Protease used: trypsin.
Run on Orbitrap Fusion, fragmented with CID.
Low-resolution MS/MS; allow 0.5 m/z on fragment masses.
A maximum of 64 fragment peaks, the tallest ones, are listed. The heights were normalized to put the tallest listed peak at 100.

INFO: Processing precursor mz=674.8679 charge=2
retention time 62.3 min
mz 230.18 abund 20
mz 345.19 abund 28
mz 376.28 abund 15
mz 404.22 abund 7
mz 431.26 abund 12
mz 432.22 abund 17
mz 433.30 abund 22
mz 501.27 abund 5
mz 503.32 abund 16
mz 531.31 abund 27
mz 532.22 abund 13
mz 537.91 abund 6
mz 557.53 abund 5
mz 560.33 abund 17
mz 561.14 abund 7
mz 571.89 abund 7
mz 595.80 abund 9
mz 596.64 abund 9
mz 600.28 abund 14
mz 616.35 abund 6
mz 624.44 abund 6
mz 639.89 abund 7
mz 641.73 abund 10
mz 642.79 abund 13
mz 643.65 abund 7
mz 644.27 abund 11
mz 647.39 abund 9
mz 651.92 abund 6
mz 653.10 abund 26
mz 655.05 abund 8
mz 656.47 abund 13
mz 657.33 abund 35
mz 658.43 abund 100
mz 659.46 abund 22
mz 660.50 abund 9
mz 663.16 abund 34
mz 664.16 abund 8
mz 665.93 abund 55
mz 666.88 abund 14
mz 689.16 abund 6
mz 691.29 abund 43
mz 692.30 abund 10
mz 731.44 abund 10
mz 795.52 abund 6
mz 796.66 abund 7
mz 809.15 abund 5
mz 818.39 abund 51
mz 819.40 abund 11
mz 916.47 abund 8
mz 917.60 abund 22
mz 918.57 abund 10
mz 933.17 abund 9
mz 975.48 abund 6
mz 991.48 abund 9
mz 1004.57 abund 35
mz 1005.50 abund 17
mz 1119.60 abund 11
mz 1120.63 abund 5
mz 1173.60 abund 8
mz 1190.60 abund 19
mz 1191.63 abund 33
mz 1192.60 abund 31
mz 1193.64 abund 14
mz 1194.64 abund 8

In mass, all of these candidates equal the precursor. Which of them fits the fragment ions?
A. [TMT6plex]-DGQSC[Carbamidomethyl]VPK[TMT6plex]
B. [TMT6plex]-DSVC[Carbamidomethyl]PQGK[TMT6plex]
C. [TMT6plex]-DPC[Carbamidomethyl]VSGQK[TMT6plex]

It is B, [TMT6plex]-DSVC[Carbamidomethyl]PQGK[TMT6plex]. The matched b and y ions number 4 for A, 12 for B and 4 for C.

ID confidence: 99%
Peak labels:
| m/z | ion |
|---|---|
| 345.19 | b_1 |
| 376.28 | y_1 |
| 404.22 | a_2 |
| 432.22 | b_2 |
| 433.30 | y_2 |
| 503.32 | a_3 |
| 531.31 | b_3 |
| 658.43 | y_4 |
| 659.46 | y_4 isotope |
| 665.93 | precursor-H2O 2+ |
| 691.29 | b_4 |
| 692.30 | b_4 isotope |
| 818.39 | y_5 |
| 819.40 | y_5 isotope |
| 916.47 | b_6 |
| 917.60 | y_6 |
| 918.57 | y_6 isotope |
| 1004.57 | y_7 |
| 1005.50 | y_7 isotope |